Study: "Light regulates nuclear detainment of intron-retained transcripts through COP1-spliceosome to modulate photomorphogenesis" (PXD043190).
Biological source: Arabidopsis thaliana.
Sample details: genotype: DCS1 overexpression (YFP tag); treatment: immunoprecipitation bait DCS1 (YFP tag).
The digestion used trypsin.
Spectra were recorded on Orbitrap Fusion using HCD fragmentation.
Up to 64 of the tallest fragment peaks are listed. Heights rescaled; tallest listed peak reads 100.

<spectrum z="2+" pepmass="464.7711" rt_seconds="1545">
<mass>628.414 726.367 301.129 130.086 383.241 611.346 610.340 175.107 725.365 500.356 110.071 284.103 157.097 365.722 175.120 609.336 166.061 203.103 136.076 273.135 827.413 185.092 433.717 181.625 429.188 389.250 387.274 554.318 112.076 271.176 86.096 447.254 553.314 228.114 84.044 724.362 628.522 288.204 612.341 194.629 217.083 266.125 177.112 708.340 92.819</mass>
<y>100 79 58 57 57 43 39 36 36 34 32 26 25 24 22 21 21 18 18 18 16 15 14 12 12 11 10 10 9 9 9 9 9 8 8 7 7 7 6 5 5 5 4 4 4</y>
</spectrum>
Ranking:
#1 YHQLVIR, probability 50%
#2 YHQIVIR, probability 50%
The I/L forms fit the peaks equally well.
Annotation under the best match:
* 175.120 = y1
* 288.204 = y2
* 387.274 = y3
* 500.356 = y4
* 628.414 = y5
* 383.241 = y6^2
* 301.129 = b2
* 429.188 = b3
* 271.176 = y2-17
* 273.135 = a2
* 84.044 = imm Q-17
* 86.096 = imm L/I
* 110.071 = imm H
* 136.076 = imm Y